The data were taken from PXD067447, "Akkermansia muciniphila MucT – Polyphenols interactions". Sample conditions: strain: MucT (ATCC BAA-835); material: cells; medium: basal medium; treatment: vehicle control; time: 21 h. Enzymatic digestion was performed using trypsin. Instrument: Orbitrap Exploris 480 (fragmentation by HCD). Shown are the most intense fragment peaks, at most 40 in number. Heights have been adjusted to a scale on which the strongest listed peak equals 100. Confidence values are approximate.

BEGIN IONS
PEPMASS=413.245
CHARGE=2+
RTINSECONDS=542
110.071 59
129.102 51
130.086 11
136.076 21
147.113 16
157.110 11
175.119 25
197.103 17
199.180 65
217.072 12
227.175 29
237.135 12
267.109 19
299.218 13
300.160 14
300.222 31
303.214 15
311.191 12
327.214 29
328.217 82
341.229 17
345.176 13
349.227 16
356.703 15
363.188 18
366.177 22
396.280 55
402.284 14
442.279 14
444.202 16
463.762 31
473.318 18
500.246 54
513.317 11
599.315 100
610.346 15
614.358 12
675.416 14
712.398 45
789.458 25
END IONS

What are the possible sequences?
LLVHESK (confident, 99%)

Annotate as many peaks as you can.
m/z 147.113: y1
m/z 363.188: y3
m/z 500.246: y4
m/z 599.315: y5
m/z 300.160: y5(2+)
m/z 712.398: y6
m/z 356.703: y6(2+)
m/z 227.175: b2
m/z 129.102: y1-18
m/z 130.086: y1-17
m/z 345.176: y3-18
m/z 199.180: a2
m/z 237.135: internal-VH
m/z 267.109: internal-HE
m/z 366.177: internal-VHE
m/z 110.071: H immonium
Likely co-fragmented peptide: RLATATIHNTTAVKR [z=4] - y1 175.119, y2 303.214, b3 341.229, y3 402.284, b4 442.279, y4 473.318, b5 513.317, b6 614.358, y6 675.416, y7 789.458